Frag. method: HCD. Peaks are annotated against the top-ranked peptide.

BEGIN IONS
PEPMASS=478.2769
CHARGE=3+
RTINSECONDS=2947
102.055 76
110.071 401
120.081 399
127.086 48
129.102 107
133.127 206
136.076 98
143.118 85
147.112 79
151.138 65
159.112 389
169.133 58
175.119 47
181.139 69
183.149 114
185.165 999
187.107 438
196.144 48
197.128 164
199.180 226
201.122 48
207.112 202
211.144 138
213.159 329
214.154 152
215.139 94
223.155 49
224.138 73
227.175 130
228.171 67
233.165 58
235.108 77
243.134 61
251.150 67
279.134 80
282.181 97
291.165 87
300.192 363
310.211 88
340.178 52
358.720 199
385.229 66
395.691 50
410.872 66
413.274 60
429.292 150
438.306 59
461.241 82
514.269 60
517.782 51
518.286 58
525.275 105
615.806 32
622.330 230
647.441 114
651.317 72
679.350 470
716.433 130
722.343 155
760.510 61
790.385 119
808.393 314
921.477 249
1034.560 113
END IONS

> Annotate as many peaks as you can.
102.055 is immonium E | 110.071 is immonium H | 129.102 is y(1)-H2O | 147.112 is y(1) | 185.165 is a(2) | 187.107 is y(2)-NH3 | 199.180 is internal LL-CO | 213.159 is b(2) | 215.139 is internal LE-CO | 227.175 is internal LL | 243.134 is internal LE | 282.181 is b(3)-H2O | 291.165 is y(3) | 300.192 is b(3) | 340.178 is y(7)^2 | 395.691 is y(8)-H2O^2 | 413.274 is internal SVLL | 461.241 is y(9)^2 | 517.782 is y(10)^2 | 518.286 is y(10)^2 isotope | 525.275 is y(5) | 622.330 is y(6) | 679.350 is y(7) | 790.385 is y(8)-H2O | 808.393 is y(8) | 921.477 is y(9) | 1034.560 is y(10)

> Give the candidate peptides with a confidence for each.
* LVSVLLEGPPHSGK 99%

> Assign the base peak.
m/z 185.165 is a(2): the first 2 residues (LV), charge 1+, minus CO.

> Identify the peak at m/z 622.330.
m/z: 622.330 | Ion: y(6) | Description: the last 6 residues (PPHSGK), charge 1+

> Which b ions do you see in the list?
b2 and b3.

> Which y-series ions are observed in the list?
y1, y3, y5, y6, y7, y8, y9 and y10.